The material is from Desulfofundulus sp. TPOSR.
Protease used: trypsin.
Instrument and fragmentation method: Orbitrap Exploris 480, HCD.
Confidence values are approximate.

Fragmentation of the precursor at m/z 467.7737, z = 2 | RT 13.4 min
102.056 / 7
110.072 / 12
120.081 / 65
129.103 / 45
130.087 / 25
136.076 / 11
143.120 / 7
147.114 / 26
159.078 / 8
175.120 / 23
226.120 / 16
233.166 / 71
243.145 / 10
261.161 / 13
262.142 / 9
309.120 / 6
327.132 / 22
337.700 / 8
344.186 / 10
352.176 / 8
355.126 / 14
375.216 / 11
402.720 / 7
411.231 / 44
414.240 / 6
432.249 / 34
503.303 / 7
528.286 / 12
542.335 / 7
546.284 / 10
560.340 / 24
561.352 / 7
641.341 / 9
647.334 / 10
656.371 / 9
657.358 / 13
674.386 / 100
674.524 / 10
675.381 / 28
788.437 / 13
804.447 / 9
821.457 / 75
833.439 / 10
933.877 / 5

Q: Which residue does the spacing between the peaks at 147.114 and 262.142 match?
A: Gap of 115.028 observed, consistent with residue mass 115.027 for aspartate (D).

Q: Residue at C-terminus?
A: Lysine, K.

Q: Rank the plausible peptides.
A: LFNKGLDK
Match probability: 0.99

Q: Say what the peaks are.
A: 147.114 is y1, 262.142 is y2, 432.249 is y4, 560.340 is y5, 674.386 is y6, 337.700 is y6^2, 821.457 is y7, 411.231 is y7^2, 261.161 is b2, 503.303 is b4, 788.437 is b7, 129.103 is y1-H2O, 130.087 is y1-NH3, 414.240 is y4-H2O, 542.335 is y5-H2O, 657.358 is y6-NH3, 402.720 is y7-NH3^2, 243.145 is b4-H2O^2, 656.371 is b6-NH3, 233.166 is a2, 120.081 is imm(F)

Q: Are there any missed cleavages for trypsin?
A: Missed after K4; count 1.

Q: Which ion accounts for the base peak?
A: m/z 674.386 is labelled y6, which refers to the last 6 residues (NKGLDK), charge 1+.

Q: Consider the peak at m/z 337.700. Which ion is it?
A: m/z 337.700 is assigned as y6^2, that is, the last 6 residues (NKGLDK), charge 2+.